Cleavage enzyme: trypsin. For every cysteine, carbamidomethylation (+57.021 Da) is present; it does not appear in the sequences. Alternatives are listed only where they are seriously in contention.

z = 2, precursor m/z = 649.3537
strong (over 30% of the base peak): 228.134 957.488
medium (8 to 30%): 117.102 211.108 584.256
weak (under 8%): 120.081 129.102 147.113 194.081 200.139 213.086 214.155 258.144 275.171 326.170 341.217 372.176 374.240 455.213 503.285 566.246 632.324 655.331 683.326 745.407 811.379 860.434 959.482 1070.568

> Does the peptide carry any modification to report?
No modifications to list.

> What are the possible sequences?
1) VQIPDLEEVQK | near certain, 99%

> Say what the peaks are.
y(1)+ (147.113); y(2)+ (275.171); y(3)+ (374.240); y(4)+ (503.285); y(5)+ (632.324); y(6)+ (745.407); y(7)+ (860.434); y(8)+ (957.488); y(9)+ (1070.568); b(2)+ (228.134); b(3)+ (341.217); y(1)-H2O+ (129.102); y(2)-NH3+ (258.144); b(2)-NH3+ (211.108); a(2)+ (200.139); int(PD) (213.086); int(IPD) (326.170); int(LEE) (372.176); int(PDLE) (455.213); int(PDLEE) (584.256); int(PDLEEV) (683.326)

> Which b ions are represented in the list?
b2 and b3.

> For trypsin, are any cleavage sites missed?
No missed cleavages.

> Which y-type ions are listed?
y1, y2, y3, y4, y5, y6, y7, y8 and y9.